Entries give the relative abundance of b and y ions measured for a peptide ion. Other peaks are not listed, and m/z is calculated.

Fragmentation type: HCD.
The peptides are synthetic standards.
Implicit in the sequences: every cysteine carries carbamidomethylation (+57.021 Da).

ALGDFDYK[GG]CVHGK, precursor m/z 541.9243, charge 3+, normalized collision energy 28
147.113(3) <y1>
185.128(14) <b2>
204.134(8) <y2>
341.193(7) <y3>
440.262(3) <y4>
503.250(9) <y7^2+>
560.764(5) <y8^2+>
600.292(7) <y5>
634.298(17) <y9^2+>
691.812(11) <y10^2+>
720.322(100) <y11^2+>
776.864(10) <y12^2+>
842.430(7) <y6>
1005.493(5) <y7>
1120.520(4) <y8>

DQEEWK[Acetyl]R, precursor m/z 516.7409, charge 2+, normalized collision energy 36
175.119(53) <y1>
244.093(50) <b2>
345.224(43) <y2>
373.135(8) <b3>
502.178(1) <b4>
531.304(75) <y3>
660.346(69) <y4>
789.389(100) <y5>

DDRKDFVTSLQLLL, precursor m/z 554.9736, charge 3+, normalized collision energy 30
132.102(33) <y1>
245.186(24) <y2>
489.238(3) <b8^2+>
515.257(4) <b4>
532.754(14) <b9^2+>
589.296(33) <b10^2+>
653.325(100) <b11^2+>
709.867(44) <b12^2+>
766.409(5) <b13^2+>
777.353(4) <b6>
876.421(10) <b7>
977.469(5) <b8>
1177.585(4) <b10>
1305.643(3) <b11>

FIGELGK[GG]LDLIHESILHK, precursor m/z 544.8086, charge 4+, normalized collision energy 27
147.113(4) <y1>
261.160(15) <b2>
284.172(2) <y2>
318.181(1) <b3>
432.240(6) <y7^2+>
447.224(3) <b4>
488.782(2) <y8^2+>
520.635(4) <y12^3+>
539.642(7) <y13^3+>
544.293(7) <b9^2+>
545.324(20) <y9^2+>
560.308(2) <b5>
577.337(23) <y14^3+>
597.372(3) <y5>
602.838(14) <y10^2+>
620.351(10) <y15^3+>
639.358(100) <y16^3+>
659.380(26) <y11^2+>
677.053(20) <y17^3+>
677.374(20) <b17^3+>
726.414(4) <y6>
780.449(6) <y12^2+>
808.960(25) <y13^2+>
859.467(1) <b7>
863.473(4) <y7>
865.502(11) <y14^2+>
958.534(2) <y16^2+>

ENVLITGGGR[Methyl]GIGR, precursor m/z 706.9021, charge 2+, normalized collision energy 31
175.119(18) <y1>
232.140(10) <y2>
244.093(72) <b2>
343.161(100) <b3>
372.217(3) <y8^2+>
402.246(22) <y4>
422.741(6) <y9^2+>
456.245(51) <b4>
479.283(10) <y10^2+>
535.825(18) <y11^2+>
569.329(11) <b5>
585.359(16) <y12^2+>
642.381(75) <y13^2+>
670.377(12) <b6>
686.406(7) <y7>
727.398(3) <b7>
743.427(13) <y8>
844.475(29) <y9>
957.559(17) <y10>
1011.558(8) <b10>
1070.643(13) <y11>
1238.685(13) <b13>

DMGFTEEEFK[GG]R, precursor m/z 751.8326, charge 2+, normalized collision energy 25
175.119(24) <y1>
247.075(20) <b2>
304.096(53) <b3>
417.257(13) <y2>
451.165(14) <b4>
526.754(11) <y7^2+>
564.325(14) <y3>
600.288(20) <y8^2+>
628.799(38) <y9^2+>
693.368(21) <y4>
822.410(40) <y5>
951.453(43) <y6>
1052.501(100) <y7>
1199.569(13) <y8>
1256.591(35) <y9>

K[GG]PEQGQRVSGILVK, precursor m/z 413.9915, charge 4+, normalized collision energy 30
147.113(85) <y1>
180.136(7) <y3^2+>
246.181(52) <y2>
340.198(44) <b2>
359.265(42) <y3>
436.290(9) <y8^2+>
469.241(32) <b3>
469.744(10) <b7^2+>
470.940(49) <y13^3+>
472.349(4) <y4>
500.319(10) <y9^2+>
519.278(4) <b8^2+>
528.830(100) <y10^2+>
562.794(22) <b9^2+>
591.305(33) <b10^2+>
592.859(58) <y11^2+>
597.299(7) <b4>
616.403(15) <y6>
647.847(10) <b11^2+>
657.380(67) <y12^2+>
705.907(41) <y13^2+>
715.471(4) <y7>
938.480(4) <b7>

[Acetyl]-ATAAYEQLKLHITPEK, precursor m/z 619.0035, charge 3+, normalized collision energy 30
147.113(20) <y1>
187.108(6) <y3^2+>
215.103(71) <b2>
276.155(7) <y2>
286.140(76) <b3>
357.177(36) <b4>
362.703(5) <y6^2+>
373.208(100) <y3>
474.256(40) <y4>
483.293(4) <y8^2+>
520.240(3) <b5>
539.835(3) <y9^2+>
587.340(15) <y5>
603.864(5) <y10^2+>
668.385(17) <y11^2+>
724.399(19) <y6>
741.901(10) <b13^2+>
749.917(21) <y12^2+>
785.435(32) <y13^2+>
820.954(11) <y14^2+>
837.483(14) <y7>
965.578(14) <y8>
1078.662(6) <y9>

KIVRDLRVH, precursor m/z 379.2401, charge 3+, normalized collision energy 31
156.077(30) <y1>
255.145(3) <y2>
262.669(23) <y4^2+>
398.233(1) <y6^2+>
411.246(3) <y3>
441.288(2) <b7^2+>
447.767(36) <y7^2+>
504.309(100) <y8^2+>
524.330(8) <y4>
612.383(5) <b5>
639.357(4) <y5>

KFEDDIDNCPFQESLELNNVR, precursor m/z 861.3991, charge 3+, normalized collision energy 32
175.119(22) <y1>
274.187(10) <y2>
276.171(5) <b2>
388.230(14) <y3>
405.213(10) <b3>
489.214(10) <b8^2+>
502.273(33) <y4>
520.240(10) <b4>
569.229(21) <b9^2+>
615.357(66) <y5>
635.267(22) <b5>
723.373(6) <y12^2+>
744.400(88) <y6>
748.351(34) <b6>
803.388(3) <y13^2+>
819.841(3) <b13^2+>
857.484(48) <y7>
863.378(30) <b7>
944.516(100) <y8>
977.421(24) <b8>
1073.559(85) <y9>
1137.452(50) <b9>
1201.617(42) <y10>
1348.686(14) <y11>
1381.573(11) <b11>
1445.738(20) <y12>

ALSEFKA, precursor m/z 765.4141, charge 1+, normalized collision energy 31
185.128(54) <b2>
218.150(100) <y2>
272.160(45) <b3>
365.218(89) <y3>
401.203(60) <b4>
494.261(18) <y4>
548.271(23) <b5>
581.293(44) <y5>
694.377(19) <y6>

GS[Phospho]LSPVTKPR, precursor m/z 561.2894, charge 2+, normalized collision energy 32
175.119(2) <y1>
272.172(9) <y2>
300.695(2) <y5^2+>
349.221(66) <y6^2+>
392.737(25) <y7^2+>
400.267(7) <y3>
449.279(2) <y8^2+>
501.314(26) <y4>
600.383(11) <y5>
697.436(100) <y6>
784.468(35) <y7>

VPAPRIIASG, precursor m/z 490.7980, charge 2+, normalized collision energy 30
163.071(20) <y2>
197.128(14) <b2>
234.108(4) <y3>
268.166(8) <b3>
357.219(3) <y7^2+>
374.247(2) <b7^2+>
409.766(4) <b8^2+>
441.264(100) <y9^2+>
453.282(4) <b9^2+>
713.430(48) <y7>
747.488(6) <b7>
784.468(34) <y8>
818.525(11) <b8>
881.520(25) <y9>